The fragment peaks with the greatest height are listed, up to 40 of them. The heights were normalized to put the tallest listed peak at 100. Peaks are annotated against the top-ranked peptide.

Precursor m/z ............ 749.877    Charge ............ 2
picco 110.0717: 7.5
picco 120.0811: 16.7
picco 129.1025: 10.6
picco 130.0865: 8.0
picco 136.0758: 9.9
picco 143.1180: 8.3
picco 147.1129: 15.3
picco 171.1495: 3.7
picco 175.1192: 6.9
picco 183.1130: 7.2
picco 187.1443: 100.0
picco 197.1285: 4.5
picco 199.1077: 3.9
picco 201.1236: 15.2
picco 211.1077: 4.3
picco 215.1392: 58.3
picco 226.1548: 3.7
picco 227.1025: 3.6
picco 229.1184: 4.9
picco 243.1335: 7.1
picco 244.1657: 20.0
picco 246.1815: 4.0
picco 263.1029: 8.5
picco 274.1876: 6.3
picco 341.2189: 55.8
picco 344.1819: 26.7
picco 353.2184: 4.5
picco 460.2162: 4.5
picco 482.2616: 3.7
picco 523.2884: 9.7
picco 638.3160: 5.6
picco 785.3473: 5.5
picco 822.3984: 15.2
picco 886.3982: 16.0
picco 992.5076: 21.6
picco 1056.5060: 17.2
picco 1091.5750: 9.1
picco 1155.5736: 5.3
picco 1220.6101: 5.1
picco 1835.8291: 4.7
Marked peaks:
147.11,y1 +K
246.18,y2 +V
523.29,y4 +NY
638.32,y5 +D
785.35,y6 +M[Oxidation]
886.40,y7 +T
1056.51,y9 +GI
1155.57,y10 +V
215.14,b2 +TL
344.18,b3 +E
129.10,y1-H2O
130.09,y1-NH3
822.40,y7-CH4SO
992.51,y9-CH4SO
1091.58,y10-CH4SO
1220.61,y11-CH4SO
197.13,b2-H2O
482.26,b5-H2O
187.14,a2
201.12,int EV-CO
211.11,int EV-H2O
229.12,int EV
243.13,int LE
136.08,Imm-Y
Putative peptide: TLEVGITM[Oxidation]DNYVK
Estimated confidence: firm
Modifications: oxidation on M8; Theoretical neutral mass: 1497.7385 Da; Bonds covered: 9 of 12; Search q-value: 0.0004; Precursor neutral mass: 1497.739 Da

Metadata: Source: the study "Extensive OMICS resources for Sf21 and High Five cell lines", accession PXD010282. The study's record names Spodoptera frugiperda and Trichoplusia ni. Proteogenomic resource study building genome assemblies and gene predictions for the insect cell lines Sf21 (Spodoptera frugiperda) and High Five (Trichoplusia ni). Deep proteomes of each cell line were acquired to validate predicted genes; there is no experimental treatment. The sample: strain: Sf21; material: cells; extract: tryptic peptides, high pH reversed-phase prefractionated; method: MaxQuant Andromeda peak list, HCD FTMS. Digestion enzyme: trypsin. Multiply charged fragments may be listed at their singly charged m/z, since the data were charge-deconvoluted.